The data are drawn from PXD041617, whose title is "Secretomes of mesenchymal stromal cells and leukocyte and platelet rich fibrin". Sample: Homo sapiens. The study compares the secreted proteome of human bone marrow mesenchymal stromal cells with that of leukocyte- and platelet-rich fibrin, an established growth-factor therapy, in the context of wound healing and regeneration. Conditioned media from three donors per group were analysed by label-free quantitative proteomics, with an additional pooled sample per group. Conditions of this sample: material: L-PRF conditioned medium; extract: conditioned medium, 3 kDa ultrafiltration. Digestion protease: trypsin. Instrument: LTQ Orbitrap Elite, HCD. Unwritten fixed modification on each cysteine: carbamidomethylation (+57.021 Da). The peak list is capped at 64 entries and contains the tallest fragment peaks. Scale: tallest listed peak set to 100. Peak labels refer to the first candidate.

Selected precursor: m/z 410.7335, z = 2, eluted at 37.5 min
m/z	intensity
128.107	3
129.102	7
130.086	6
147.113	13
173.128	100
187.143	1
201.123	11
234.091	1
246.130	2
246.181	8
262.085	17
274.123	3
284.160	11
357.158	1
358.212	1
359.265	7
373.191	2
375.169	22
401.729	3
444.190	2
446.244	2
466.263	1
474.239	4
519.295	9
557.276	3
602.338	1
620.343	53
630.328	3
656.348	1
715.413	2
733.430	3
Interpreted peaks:
129.102 y(1)-H2O+
130.086 y(1)-NH3+
147.113 y(1)+
173.128 a(2)+
201.123 b(2)+
234.091 internal TC-CO
246.181 y(2)+
262.085 internal TC
274.123 internal CL
284.160 b(3)-H2O+
357.158 internal LTC-H2O
358.212 y(6)-H2O++
359.265 y(3)+
373.191 internal CLV
375.169 internal LTC
401.729 parent-H2O++
444.190 b(4)-H2O+
474.239 internal TCLV
519.295 y(4)+
557.276 b(5)-H2O+
602.338 y(5)-H2O+
620.343 y(5)+
656.348 b(6)-H2O+
715.413 y(6)-H2O+
733.430 y(6)+
Ranked matches:
1. SLTCLVK - 0.99
Modified residues: only the fixed ones
Calculated mass: 819.4524 Da
Error: +0.0 ppm
Explained intensity: 96%
Bond coverage: 6 of 6
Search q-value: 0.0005
Observed mass: 819.452 Da
Peptide ends: one end was not made by the enzyme
Residues whose order the peaks leave open: none